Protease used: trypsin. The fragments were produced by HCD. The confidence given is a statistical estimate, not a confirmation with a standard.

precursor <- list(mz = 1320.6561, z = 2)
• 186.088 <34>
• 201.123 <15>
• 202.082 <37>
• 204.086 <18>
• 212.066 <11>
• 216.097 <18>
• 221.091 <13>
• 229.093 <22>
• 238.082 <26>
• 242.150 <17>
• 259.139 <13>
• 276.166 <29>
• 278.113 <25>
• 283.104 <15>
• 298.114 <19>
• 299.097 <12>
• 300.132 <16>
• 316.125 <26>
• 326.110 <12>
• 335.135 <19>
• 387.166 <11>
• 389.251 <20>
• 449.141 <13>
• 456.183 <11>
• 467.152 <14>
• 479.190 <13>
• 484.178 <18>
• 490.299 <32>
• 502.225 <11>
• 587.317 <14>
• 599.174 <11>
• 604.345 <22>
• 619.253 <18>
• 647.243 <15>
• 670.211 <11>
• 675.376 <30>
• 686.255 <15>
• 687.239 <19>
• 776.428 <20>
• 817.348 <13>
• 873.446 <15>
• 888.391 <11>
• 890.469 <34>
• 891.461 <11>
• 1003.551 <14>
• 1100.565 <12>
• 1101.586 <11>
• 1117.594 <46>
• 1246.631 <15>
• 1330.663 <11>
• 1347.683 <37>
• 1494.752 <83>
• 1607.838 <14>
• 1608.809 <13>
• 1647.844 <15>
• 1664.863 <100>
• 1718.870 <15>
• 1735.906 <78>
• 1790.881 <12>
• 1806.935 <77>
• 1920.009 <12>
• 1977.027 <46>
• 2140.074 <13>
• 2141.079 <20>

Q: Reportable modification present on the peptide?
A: No modification to report.

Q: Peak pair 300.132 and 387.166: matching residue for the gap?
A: Observed 87.034, residue mass 87.032, matched to serine (S).

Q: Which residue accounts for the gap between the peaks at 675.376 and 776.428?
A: A difference of 101.052 is observed; it matches threonine (T), residue mass 101.048.

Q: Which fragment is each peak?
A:
y2 +TR	276.166
y3 +L	389.251
y4 +T	490.299
y5 +N	604.345
y6 +A	675.376
y7 +T	776.428
y8 +N	890.469
y9 +L	1003.551
y10 +N	1117.594
y11 +E	1246.631
y12 +T	1347.683
y13 +F	1494.752
y14 +I	1607.838
y15 +G	1664.863
y16 +A	1735.906
y17 +A	1806.935
y18 +L	1920.009
y19 +G	1977.027
y20 +Y	2140.074
b2 +AN	186.088
b3 +N	300.132
b4 +S	387.166
y2-NH3	259.139
y5-NH3	587.317
y8-NH3	873.446
y10-NH3	1100.565
y12-NH3	1330.663
y15-NH3	1647.844
y16-NH3	1718.870
b3-NH3	283.104
b5-NH3	484.178
b6-NH3	647.243
b8-NH3	817.348
b9-NH3	888.391
int(NS)	202.082
int(NT)	216.097
int(YG)	221.091
int(NN)	229.093
int(GLA)	242.150
int(NY)	278.113
int(NNS-H2O)	298.114
int(NNS)	316.125
int(NYG)	335.135
int(NSNY)	479.190
y20 13C	2141.079

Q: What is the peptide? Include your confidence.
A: ANNSNYGLAAGIFTENLNTANTLTR 99%